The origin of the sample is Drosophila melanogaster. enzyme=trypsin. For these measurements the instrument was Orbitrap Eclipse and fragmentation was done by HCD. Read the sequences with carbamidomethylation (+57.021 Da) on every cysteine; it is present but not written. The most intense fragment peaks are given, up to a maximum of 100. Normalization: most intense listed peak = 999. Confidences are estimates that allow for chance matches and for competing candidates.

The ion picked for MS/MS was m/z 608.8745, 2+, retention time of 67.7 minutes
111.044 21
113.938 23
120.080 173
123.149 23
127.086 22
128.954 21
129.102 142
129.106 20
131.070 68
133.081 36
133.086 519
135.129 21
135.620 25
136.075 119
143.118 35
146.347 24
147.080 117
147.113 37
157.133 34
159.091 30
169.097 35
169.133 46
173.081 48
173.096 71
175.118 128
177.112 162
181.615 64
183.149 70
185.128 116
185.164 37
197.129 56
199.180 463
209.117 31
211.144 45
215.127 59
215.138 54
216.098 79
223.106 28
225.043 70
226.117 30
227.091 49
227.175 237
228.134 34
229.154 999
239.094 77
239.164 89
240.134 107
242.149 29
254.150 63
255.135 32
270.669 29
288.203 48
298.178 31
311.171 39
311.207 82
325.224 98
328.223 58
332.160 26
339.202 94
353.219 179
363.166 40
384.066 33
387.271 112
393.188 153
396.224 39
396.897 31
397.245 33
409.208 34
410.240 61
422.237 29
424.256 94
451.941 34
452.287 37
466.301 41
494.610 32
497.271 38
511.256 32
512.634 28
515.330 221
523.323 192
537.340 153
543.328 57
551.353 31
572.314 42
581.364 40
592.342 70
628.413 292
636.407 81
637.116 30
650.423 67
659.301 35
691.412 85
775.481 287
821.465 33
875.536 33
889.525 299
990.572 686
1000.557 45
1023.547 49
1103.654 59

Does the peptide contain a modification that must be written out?
No.

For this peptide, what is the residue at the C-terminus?
R = arginine.

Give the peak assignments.
mz,ion
120.08,imm. F
175.12,y1
199.18,a2
227.18,b2
288.20,y2
328.22,b3
363.17,TNF internal
387.27,y3
424.26,b4-18
515.33,y4
543.33,y9-18^2+
628.41,y5
775.48,y6
889.53,y7
990.57,y8
1103.65,y9

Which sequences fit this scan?
LLTNFLQVLR
How sure: very strong

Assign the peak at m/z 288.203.
For m/z 288.203, the assignment is y2: the last 2 residues (LR), charge 1+.